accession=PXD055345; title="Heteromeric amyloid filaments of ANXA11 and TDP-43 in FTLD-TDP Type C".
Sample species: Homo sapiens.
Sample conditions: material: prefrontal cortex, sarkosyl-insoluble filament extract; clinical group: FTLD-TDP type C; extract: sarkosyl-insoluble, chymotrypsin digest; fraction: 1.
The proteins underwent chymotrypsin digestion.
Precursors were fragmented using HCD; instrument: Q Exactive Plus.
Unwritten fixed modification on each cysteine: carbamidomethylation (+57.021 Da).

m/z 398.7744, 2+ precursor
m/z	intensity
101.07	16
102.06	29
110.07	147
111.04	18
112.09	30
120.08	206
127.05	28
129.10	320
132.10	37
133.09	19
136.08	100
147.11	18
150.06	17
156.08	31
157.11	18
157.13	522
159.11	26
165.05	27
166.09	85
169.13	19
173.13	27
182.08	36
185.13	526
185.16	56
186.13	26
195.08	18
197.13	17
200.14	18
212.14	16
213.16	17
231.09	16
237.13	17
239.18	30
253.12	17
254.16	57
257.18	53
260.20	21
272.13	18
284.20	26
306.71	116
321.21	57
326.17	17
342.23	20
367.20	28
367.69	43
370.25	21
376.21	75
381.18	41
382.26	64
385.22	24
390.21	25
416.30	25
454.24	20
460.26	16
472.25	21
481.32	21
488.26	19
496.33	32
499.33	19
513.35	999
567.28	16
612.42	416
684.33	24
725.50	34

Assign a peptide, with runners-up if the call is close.
ALVPRKL
Match confidence: 99%

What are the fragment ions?
112.09 [immonium R-NH3]; 132.10 [y1]; 157.13 [a2]; 169.13 [int VP-CO]; 185.13 [b2]; 185.16 [int LV-CO]; 197.13 [int VP]; 213.16 [int LV]; 254.16 [int PR]; 257.18 [y4^2+]; 260.20 [y2]; 284.20 [b3]; 306.71 [y5^2+]; 382.26 [int PRK]; 416.30 [y3]; 481.32 [int VPRK]; 496.33 [y4-NH3]; 513.35 [y4]; 612.42 [y5]; 725.50 [y6]

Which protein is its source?
Leucine--tRNA ligase, mitochondrial (LARS2, Q15031), residues 804 to 810.

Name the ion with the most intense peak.
The peak at m/z 513.35 belongs to y4, i.e. the last 4 residues (PRKL), charge 1+.